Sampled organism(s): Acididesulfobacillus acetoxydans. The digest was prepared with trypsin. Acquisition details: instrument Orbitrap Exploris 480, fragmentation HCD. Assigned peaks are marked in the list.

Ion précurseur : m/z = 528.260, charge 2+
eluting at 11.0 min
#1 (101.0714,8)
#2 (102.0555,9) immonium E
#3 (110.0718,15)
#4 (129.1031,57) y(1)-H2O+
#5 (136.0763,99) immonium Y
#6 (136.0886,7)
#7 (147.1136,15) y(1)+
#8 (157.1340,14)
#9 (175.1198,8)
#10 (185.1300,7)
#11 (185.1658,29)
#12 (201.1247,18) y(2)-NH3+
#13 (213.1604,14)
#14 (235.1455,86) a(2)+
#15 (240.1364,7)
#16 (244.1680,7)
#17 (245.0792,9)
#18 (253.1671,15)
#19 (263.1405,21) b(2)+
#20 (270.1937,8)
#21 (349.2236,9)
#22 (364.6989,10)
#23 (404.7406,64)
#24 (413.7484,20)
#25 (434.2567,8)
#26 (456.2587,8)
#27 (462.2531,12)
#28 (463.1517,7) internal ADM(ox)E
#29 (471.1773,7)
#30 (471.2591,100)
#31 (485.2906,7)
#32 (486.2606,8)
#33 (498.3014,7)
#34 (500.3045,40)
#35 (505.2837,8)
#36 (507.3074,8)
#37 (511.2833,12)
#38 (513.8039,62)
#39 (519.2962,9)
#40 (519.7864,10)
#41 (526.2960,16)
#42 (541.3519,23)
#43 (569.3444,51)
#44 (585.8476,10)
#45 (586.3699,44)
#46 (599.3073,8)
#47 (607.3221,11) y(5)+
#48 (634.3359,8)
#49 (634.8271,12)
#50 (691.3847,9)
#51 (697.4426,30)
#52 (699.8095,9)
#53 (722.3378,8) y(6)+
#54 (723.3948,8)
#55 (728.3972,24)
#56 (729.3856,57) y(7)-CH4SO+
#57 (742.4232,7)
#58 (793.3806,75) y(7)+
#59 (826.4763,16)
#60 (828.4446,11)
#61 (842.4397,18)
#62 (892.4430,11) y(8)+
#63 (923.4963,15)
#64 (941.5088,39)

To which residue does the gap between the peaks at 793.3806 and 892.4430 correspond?
The separation is 99.0624, consistent with valine (V) at residue mass 99.0684.

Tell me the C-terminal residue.
K, lysine.

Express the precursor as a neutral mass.
1054.505 Da = 2 × (m/z − 1.00728).

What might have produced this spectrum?
YVADM(ox)ELAK
Est. probability: 99%

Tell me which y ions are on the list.
y1, y5, y6, y7 and y8.

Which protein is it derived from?
Uncharacterized ArCR, COG2043 (DEACI_1328, A0A8S0Y2D8), residues 100 to 108.

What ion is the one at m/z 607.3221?
m/z 607.3221 is y(5)+: the last 5 residues (MELAK), charge 1+.